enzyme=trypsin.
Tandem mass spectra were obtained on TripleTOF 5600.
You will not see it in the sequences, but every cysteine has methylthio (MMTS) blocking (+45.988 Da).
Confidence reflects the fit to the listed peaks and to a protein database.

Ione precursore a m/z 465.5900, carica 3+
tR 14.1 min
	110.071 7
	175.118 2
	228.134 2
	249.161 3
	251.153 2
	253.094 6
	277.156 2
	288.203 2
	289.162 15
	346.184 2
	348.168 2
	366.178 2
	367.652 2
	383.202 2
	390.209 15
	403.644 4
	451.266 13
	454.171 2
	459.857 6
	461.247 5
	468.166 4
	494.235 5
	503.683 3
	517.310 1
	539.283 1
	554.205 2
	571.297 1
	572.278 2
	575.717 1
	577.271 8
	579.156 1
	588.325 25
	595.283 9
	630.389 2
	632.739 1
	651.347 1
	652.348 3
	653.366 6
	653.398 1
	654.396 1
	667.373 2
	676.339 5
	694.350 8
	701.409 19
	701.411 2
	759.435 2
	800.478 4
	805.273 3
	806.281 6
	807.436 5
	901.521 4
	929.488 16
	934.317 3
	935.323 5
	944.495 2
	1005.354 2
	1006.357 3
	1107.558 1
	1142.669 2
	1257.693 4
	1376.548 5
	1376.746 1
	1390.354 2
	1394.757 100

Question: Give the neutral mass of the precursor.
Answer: Taking the proton mass 1.00728 off the m/z and then multiplying by 3 gives 1393.748 Da.

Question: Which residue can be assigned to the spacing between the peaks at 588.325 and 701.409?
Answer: Gap: 113.084 | Match: leucine or isoleucine (L/I) | Residue mass: 113.084

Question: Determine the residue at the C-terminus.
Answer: Arginine (R).

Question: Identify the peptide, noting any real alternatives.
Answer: HDLQTVLHYIR - 99%

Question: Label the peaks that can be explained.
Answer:
175.118 y1
288.203 y2
451.266 y3
588.325 y4
701.409 y5
800.478 y6
901.521 y7
1142.669 y9
1257.693 y10
253.094 b2
366.178 b3
494.235 b4
595.283 b5
694.350 b6
807.436 b7
944.495 b8
1107.558 b9
571.297 y4-NH3
348.168 b3-H2O
577.271 b5-H2O
676.339 b6-H2O
1394.757 parent
110.071 imm(H)

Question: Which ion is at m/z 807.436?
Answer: The m/z 807.436 peak is b7, meaning the first 7 residues (HDLQTVL), charge 1+.

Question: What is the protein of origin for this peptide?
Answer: Uncharacterized protein (Tb07.22O10.840, Q57XL0), residues 435 to 445.